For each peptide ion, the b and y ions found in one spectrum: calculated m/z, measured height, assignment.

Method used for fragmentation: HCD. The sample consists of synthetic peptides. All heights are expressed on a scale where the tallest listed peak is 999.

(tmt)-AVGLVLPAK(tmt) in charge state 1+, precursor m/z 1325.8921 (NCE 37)
301.207 / 230 [b(1)]
376.276 / 240 [y(1)]
400.276 / 180 [b(2)]
447.313 / 50 [y(2)]
457.297 / 500 [b(3)]
544.366 / 679 [y(3)]
570.381 / 999 [b(4)]
657.450 / 210 [y(4)]
669.450 / 879 [b(5)]
756.518 / 40 [y(5)]
782.534 / 260 [b(6)]
926.624 / 30 [y(7)]
1025.692 / 10 [y(8)]

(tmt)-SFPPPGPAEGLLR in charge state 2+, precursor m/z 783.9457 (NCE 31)
175.119 / 130 [y(1)]
288.203 / 10 [y(2)]
317.202 / 270 [b(1)]
455.261 / 60 [y(9)++]
458.309 / 160 [y(4)]
464.271 / 839 [b(2)]
503.788 / 130 [y(10)++]
552.314 / 290 [y(11)++]
561.323 / 110 [b(3)]
755.441 / 50 [y(7)]
812.462 / 100 [y(8)]
909.515 / 140 [y(9)]
980.540 / 20 [b(8)]
1006.568 / 300 [y(10)]
1103.621 / 999 [y(11)]
1109.583 / 70 [b(9)]
1166.604 / 20 [b(10)]
1250.689 / 150 [y(12)]
1279.688 / 20 [b(11)]
1392.772 / 70 [b(12)]

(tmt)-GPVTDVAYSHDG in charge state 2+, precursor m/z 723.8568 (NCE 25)
287.192 / 40 [b(1)]
328.125 / 450 [y(3)]
415.157 / 330 [y(4)]
483.313 / 20 [b(3)]
578.221 / 160 [y(5)]
628.827 / 360 [b(10)++]
649.258 / 60 [y(6)]
686.341 / 999 [b(11)++]
699.387 / 250 [b(5)]
748.326 / 150 [y(7)]
798.456 / 120 [b(6)]
869.493 / 270 [b(7)]
1032.556 / 310 [b(8)]
1119.588 / 330 [b(9)]
1160.522 / 30 [y(11)]

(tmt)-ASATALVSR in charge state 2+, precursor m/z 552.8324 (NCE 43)
175.119 / 509 [y(1)]
262.151 / 100 [y(2)]
301.207 / 100 [b(1)]
359.216 / 20 [y(7)++]
361.219 / 50 [y(3)]
388.239 / 100 [b(2)]
459.276 / 150 [b(3)]
474.303 / 30 [y(4)]
545.341 / 80 [y(5)]
560.324 / 430 [b(4)]
631.361 / 999 [b(5)]
646.388 / 70 [y(6)]
717.425 / 110 [y(7)]
744.445 / 539 [b(6)]
804.457 / 150 [y(8)]
843.514 / 90 [b(7)]

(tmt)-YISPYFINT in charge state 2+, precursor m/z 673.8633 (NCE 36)
120.066 / 20 [y(1)]
234.108 / 70 [y(2)]
393.234 / 180 [b(1)]
506.318 / 240 [b(2)]
593.350 / 519 [b(3)]
690.402 / 30 [b(4)]
853.466 / 999 [b(5)]
1000.534 / 559 [b(6)]
1113.618 / 50 [b(7)]

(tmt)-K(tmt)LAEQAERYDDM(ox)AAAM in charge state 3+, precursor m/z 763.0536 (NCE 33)
150.058 / 999 [y(1)]
221.095 / 799 [y(2)]
292.133 / 86 [y(3)]
294.218 / 171 [b(1)++]
350.760 / 143 [b(2)++]
386.278 / 228 [b(3)++]
450.800 / 400 [b(4)++]
514.829 / 286 [b(5)++]
550.347 / 143 [b(6)++]
587.428 / 286 [b(1)]
614.869 / 228 [b(7)++]
692.919 / 86 [b(8)++]
831.964 / 286 [b(10)++]
889.478 / 942 [b(11)++]
900.592 / 57 [b(4)]
962.996 / 342 [b(12)++]
998.514 / 371 [b(13)++]
1034.033 / 542 [b(14)++]
1069.551 / 143 [b(15)++]

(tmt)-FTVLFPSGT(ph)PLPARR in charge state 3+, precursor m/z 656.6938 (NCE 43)
175.119 / 470 [y(1)]
250.159 / 330 [y(4)++]
306.701 / 50 [y(5)++]
355.227 / 260 [y(6)++]
377.239 / 180 [b(1)]
402.257 / 20 [y(3)]
478.286 / 549 [b(2)]
499.310 / 280 [y(4)]
577.355 / 999 [b(3)]
612.394 / 40 [y(5)]
690.439 / 849 [b(4)]
709.447 / 100 [y(6)]
837.507 / 250 [b(5)]
1078.613 / 20 [b(8)]

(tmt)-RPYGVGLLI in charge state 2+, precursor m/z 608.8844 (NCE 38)
132.102 / 90 [y(1)]
245.186 / 280 [y(2)]
352.208 / 40 [b(4)++]
386.271 / 130 [b(1)]
401.742 / 50 [b(5)++]
430.253 / 529 [b(6)++]
486.795 / 999 [b(7)++]
543.337 / 559 [b(8)++]
646.387 / 10 [b(3)]
703.409 / 30 [b(4)]
802.477 / 50 [b(5)]
831.497 / 50 [y(8)]
859.499 / 320 [b(6)]
972.583 / 340 [b(7)]
1085.667 / 70 [b(8)]

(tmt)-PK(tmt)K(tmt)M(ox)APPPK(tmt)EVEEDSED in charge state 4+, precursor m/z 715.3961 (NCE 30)
134.045 / 244 [y(1)]
263.087 / 85 [y(2)]
347.918 / 24 [b(3)+++]
350.119 / 85 [y(3)]
420.609 / 256 [b(5)+++]
452.960 / 146 [b(6)+++]
594.891 / 37 [b(4)++]
630.409 / 207 [b(5)++]
636.747 / 158 [b(9)+++]
679.762 / 231 [b(10)+++]
712.784 / 487 [b(11)+++]
723.232 / 49 [y(6)]
755.799 / 560 [b(12)+++]
798.813 / 463 [b(13)+++]
800.383 / 37 [y(12)++]
837.155 / 999 [b(14)+++]
866.166 / 926 [b(15)+++]
909.180 / 536 [b(16)+++]